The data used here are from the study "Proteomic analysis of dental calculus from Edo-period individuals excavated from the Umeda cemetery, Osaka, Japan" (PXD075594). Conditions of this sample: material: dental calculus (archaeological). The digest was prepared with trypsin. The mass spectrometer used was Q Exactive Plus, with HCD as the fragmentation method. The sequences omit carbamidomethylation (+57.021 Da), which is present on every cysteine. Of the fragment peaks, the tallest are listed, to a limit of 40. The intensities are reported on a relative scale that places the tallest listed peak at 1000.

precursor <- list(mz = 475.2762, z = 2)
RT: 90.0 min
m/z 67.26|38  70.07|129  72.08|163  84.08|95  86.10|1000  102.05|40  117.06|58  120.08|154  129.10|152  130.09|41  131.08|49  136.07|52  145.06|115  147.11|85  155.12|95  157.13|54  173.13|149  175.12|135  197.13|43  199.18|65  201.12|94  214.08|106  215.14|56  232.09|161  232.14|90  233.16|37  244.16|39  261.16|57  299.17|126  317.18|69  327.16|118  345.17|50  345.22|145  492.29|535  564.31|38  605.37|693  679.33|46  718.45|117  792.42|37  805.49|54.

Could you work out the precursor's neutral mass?
Using (m/z − 1.00728) × 2, the mass is 948.538 Da.

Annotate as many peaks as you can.
86.10 (L/I immonium) | 117.06 (a2) | 120.08 (F immonium) | 145.06 (b2) | 173.13 (SI-CO internal) | 175.12 (y1) | 201.12 (SI internal) | 214.08 (b3-H2O) | 232.09 (b3) | 232.14 (y2) | 233.16 (LF-CO internal) | 261.16 (LF internal) | 317.18 (a4) | 327.16 (b4-H2O) | 345.17 (b4) | 345.22 (y3) | 492.29 (y4) | 605.37 (y5) | 718.45 (y6) | 805.49 (y7)

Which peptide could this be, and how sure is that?
SGSILFLGR 95%